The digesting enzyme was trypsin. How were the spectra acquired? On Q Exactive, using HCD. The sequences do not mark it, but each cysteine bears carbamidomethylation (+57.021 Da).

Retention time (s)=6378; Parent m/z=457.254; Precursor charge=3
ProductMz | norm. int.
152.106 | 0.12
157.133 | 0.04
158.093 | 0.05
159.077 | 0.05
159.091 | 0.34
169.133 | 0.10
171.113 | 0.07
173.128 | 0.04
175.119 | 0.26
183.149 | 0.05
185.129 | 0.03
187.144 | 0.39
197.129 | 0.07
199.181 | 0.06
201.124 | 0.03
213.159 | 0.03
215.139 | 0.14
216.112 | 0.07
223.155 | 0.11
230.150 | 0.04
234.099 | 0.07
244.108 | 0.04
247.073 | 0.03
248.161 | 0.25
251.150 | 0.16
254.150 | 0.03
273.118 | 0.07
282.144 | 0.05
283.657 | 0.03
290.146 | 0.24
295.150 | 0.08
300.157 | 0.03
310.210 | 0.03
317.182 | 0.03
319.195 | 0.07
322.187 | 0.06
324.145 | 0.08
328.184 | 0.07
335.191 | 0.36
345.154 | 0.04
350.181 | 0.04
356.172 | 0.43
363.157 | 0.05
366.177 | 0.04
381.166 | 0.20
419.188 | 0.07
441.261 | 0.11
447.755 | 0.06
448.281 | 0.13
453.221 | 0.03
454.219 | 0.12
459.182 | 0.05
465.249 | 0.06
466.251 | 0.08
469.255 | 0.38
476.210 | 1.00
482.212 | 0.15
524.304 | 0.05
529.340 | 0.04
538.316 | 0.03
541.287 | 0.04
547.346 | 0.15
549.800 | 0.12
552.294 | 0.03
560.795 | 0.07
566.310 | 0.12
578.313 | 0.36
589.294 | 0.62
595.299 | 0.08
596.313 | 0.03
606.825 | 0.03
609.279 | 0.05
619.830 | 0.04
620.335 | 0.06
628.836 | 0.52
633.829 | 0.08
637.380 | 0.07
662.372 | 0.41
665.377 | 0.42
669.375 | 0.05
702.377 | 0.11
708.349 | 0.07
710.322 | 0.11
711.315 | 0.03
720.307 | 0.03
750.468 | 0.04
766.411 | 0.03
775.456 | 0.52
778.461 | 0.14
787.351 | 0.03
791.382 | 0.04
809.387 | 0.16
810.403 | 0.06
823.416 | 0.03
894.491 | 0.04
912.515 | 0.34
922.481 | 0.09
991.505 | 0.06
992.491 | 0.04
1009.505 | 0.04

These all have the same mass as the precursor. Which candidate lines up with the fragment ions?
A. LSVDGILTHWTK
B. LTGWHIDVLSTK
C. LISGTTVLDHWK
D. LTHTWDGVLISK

(B)

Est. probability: 0.99
Fragment ions:
mz,ion
248.161,y2 +TK
335.191,y3 +S
448.281,y4 +L
547.346,y5 +V
662.372,y6 +D
775.456,y7 +I
912.515,y8 +H
549.800,y9^2 +W
578.313,y10^2 +G
628.836,y11^2 +T
215.139,b2 +LT
595.299,b5 +GWH
823.416,b7 +ID
922.481,b8 +V
230.150,y2-H2O
317.182,y3-H2O
529.340,y5-H2O
447.755,y8-H2O^2
541.287,y9-NH3^2
619.830,y11-H2O^2
197.129,b2-H2O
254.150,b3-H2O
187.144,a2
328.184,internal IDV
345.154,internal TGW
366.177,internal HID
381.166,internal GWH
465.249,internal HIDV
482.212,internal TGWH
620.335,y11-H2O^2 isotope
Likely co-fragmented peptide: FAHLPVILGEDR (3+), giving y1 175.119, y2 290.146, b3 356.172, y3 419.188, b4 469.255, y4 476.210, b5 566.310, y5 589.294, b6 665.377, y6 702.377, b7 778.461